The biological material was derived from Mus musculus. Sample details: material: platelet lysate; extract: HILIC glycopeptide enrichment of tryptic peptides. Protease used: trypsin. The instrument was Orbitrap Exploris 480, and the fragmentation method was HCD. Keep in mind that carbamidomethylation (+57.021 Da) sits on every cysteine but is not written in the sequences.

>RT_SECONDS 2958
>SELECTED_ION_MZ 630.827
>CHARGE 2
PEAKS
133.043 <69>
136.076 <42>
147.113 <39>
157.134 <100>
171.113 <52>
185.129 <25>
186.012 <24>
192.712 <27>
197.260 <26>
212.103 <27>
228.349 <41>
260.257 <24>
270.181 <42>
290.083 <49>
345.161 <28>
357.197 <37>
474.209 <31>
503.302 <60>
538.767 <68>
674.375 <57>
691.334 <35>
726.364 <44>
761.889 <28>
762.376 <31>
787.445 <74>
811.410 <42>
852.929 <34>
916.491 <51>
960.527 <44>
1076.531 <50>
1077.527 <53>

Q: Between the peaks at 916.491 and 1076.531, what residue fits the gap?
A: The observed gap, 160.040, agrees with the residue mass of cysteine (C) with carbamidomethylation, 160.031.

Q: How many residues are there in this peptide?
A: 11 residues long.

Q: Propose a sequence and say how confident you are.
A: ALCELGNPMKK (99%)

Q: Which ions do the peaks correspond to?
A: imm. C(cam) 133.043 | y1 147.113 | a2 157.134 | int. LG 171.113 | b2 185.129 | int. NP 212.103 | int. CE 290.083 | b3 345.161 | int. PMK 357.197 | b4 474.209 | y4 503.302 | y9 2+ 538.767 | y6 674.375 | y7 787.445 | y8 916.491 | y9 1076.531 | y9 isotope 1077.527

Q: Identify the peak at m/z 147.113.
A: Ion: y1. m/z: 147.113. Corresponds to the last residue (K), charge 1+.

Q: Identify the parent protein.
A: Integrin alpha-IIb (Itga2b, Q9QUM0), residues 715 to 725; number of other genes with the same peptide: 1.

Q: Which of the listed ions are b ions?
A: b2, b3 and b4.

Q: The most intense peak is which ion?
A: The peak at m/z 157.134 is assigned to a2, which represents the first 2 residues (AL), charge 1+, minus CO.